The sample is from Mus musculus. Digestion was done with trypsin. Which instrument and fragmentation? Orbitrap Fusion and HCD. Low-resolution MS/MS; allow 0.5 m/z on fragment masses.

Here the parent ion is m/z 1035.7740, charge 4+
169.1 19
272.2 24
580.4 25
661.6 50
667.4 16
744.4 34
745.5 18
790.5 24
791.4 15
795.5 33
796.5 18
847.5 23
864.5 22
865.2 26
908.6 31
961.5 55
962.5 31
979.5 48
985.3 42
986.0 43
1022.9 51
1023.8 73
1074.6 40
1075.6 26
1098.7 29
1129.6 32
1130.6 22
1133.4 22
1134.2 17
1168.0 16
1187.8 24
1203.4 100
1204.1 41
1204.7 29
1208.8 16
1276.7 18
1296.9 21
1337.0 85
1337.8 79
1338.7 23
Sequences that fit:
1) HLITMAQIDQADMPAVPTEVDSYHSLFPLEPLPPPNR: 90%
Mods: none
Formula: C186H287N47O56S2
Mass error: +4.2 ppm
Bonds covered: 10 of 36
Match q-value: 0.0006
From protein: PAN2-PAN3 deadenylation complex subunit Pan3 (Pan3, Q640Q5)
Residues: 457-493
Taxon: Mus musculus
Observed mass: 4139.067 Da
Order not fixed by the main ion series: H1-A6, D9-M13, P14-V16, P17-L26, P28-L29, P31-L32, P33-R37
Interpreted peaks: 1203.4 = y21^2; 1337.0 = y24^2; 1074.6 = b29^3; 795.5 = b7; 1129.6 = y10; 908.6 = b8; 1204.7 = b11-18; 580.4 = y5; 790.5 = y7; 272.2 = y2-17; 1187.8 = b32^3; 1130.6 = y10+i; 796.5 = b7+i; 1276.7 = y11; 667.4 = b6; 791.4 = y7+i